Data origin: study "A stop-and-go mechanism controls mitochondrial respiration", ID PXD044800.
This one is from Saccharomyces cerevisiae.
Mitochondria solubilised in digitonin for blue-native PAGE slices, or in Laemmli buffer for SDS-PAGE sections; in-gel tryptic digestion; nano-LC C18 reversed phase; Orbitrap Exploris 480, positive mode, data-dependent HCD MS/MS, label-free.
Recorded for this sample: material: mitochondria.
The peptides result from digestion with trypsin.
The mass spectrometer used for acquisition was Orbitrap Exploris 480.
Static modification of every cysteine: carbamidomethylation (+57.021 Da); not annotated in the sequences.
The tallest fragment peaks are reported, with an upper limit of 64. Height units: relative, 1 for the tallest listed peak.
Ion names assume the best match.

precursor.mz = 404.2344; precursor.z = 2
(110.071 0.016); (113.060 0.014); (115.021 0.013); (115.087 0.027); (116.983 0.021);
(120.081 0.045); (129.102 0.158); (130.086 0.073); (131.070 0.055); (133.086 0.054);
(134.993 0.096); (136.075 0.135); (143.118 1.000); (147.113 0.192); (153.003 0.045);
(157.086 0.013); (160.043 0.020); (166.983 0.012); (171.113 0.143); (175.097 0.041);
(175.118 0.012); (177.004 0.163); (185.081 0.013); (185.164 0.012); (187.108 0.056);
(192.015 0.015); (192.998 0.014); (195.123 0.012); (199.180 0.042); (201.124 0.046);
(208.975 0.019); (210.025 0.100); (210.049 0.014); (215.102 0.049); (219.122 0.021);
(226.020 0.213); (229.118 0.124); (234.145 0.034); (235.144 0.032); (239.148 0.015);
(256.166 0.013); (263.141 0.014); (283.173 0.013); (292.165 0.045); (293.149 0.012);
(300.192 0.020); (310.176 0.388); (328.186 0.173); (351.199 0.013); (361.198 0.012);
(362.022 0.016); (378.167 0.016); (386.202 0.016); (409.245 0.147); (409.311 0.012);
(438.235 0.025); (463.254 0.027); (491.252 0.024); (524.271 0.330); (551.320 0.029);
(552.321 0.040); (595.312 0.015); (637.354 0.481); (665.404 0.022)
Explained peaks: y1 at 147.113, y2 at 310.176, y3 at 409.245, y4 at 524.271, y5 at 637.354, b2 at 171.113, y1-H2O at 129.102, y1-NH3 at 130.086, y2-H2O at 292.165, y2-NH3 at 293.149, a2 at 143.118, internal DV-CO at 187.108, internal LD-CO at 201.124, internal DV at 215.102, internal LD at 229.118, internal VY-CO at 235.144, internal VY at 263.141, internal LDV at 328.186, internal DVY at 378.167, internal LDVY at 491.252, immonium Y at 136.075
Matches:
#1 GLLDVYK | low, 50%
#2 GLIDVYK | low, 50%
Observed mass: 806.454 Da